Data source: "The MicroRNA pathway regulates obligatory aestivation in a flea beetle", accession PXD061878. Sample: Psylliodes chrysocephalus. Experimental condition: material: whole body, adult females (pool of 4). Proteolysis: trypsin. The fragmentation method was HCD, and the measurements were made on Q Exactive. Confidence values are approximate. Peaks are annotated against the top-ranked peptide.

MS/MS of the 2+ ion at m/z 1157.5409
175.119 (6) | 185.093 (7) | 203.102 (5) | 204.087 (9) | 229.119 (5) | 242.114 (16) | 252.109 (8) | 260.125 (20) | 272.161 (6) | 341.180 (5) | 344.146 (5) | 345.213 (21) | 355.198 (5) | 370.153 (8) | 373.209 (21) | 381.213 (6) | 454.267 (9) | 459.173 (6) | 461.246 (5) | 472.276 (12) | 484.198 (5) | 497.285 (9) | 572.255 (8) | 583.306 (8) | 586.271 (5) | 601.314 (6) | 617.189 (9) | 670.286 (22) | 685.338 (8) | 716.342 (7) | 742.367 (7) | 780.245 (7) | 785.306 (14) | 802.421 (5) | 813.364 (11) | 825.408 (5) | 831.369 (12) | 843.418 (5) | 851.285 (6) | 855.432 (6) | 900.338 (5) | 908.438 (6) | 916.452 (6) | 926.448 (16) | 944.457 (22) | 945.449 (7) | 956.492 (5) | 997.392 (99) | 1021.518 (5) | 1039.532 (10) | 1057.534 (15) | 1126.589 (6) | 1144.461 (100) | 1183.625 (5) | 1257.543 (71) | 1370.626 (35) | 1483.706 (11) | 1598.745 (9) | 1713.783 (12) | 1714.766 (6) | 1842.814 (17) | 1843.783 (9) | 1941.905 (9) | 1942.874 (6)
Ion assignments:
mz,ion
381.213,y3 +YAK
670.286,y5 +C(cam)E
785.306,y6 +D
900.338,y7 +D
997.392,y8 +P
1144.461,y9 +F
1257.543,y10 +I
1370.626,y11 +I
1483.706,y12 +L
742.367,y12^2
1598.745,y13 +D
1713.783,y14 +D
1842.814,y15 +E
1941.905,y16 +V
203.102,b2 +TT
260.125,b3 +G
373.209,b4 +I
472.276,b5 +V
601.314,b6 +E
716.342,b7 +D
831.369,b8 +D
944.457,b9 +L
1057.534,b10 +I
185.093,b2-18
242.114,b3-18
355.198,b4-18
454.267,b5-18
583.306,b6-18
813.364,b8-18
926.448,b9-18
1039.532,b10-18
345.213,a4
229.119,int VE
272.161,int TGI
344.146,int VED
459.173,int VEDD
617.189,int PDDC(cam)E
780.245,int PDDC(cam)EY
Plausible peptides:
1) TTGIVEDDLIIFPDDC(cam)EYAK (confidence 99%)
Molecular formula: C102H156N22O37S; Bonds covered: 15 of 19; From protein: Proteasomal ubiquitin receptor ADRM1 homolog (PSYICH_LOCUS11110, A0A9P0D3W4); Position in protein: 66-85; Protein's organism: Psylliodes chrysocephalus; Observed mass: 2313.067 Da; Residues whose order the peaks leave open: C16-E17, Y18-K20